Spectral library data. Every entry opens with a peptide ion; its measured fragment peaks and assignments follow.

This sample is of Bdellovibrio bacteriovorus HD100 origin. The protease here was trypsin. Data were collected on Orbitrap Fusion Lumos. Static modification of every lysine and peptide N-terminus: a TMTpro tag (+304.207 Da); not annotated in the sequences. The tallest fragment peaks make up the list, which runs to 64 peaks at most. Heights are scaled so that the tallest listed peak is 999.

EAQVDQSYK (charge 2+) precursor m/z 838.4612
226.813 300
226.828 695
230.170 215
233.180 194
305.214 168 cleaved tag
341.240 78
391.986 81
434.257 397 b1
451.321 430 y1
477.086 78
505.294 231 b2
565.440 86
614.384 320 y2
633.352 304 b3
637.532 82
701.415 451 y3
732.419 210 b4
745.451 127
766.404 201
806.450 317
829.471 517 y4
829.955 139 precursor-NH3 2+
847.446 495 b5
850.600 92
944.503 272 y5
975.507 229 b6
1043.564 188 y6
1062.540 225 b7
1155.977 109
1225.597 194 b8
1242.659 209 y8
1450.763 104
1487.389 104
1497.756 111
1514.780 999
1518.788 603
1520.797 375
1641.290 107
How sure: 0.99

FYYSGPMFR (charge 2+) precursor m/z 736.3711
226.118 41
226.822 319
229.100 35
230.169 109
233.180 41
246.156 219
305.160 80 y2-NH3
305.213 106 cleaved tag
322.188 32 y2
323.224 99
388.287 33
424.219 33
424.287 83 a1
451.319 107
452.282 167 b1
452.730 35
533.253 111 y4-NH3
548.819 64
550.282 53 y4
565.363 76
566.366 148
590.274 86 y5-NH3
593.394 34
605.838 234
607.300 113 y5
615.344 139 b2
622.357 97
662.381 88
691.448 48
694.333 77 y6
699.375 106
718.455 39
718.918 39
719.443 46
770.413 77
773.415 47
778.408 81 b3
840.369 35 y7-NH3
850.470 65
857.396 96 y7
865.440 64 b4
883.502 76
886.486 35
904.453 57 b5-H2O
922.460 279 b5
947.501 84
1008.535 57
1009.534 82
1020.460 182 y8
1026.071 71
1122.563 46 a7
1150.553 67 b7
1167.533 63
1239.564 57
1242.571 104
1293.576 129
1296.592 52
1297.586 80
1299.600 93
1310.598 999
1314.608 843
1316.617 698
1339.596 89
1342.605 64
How sure: 0.99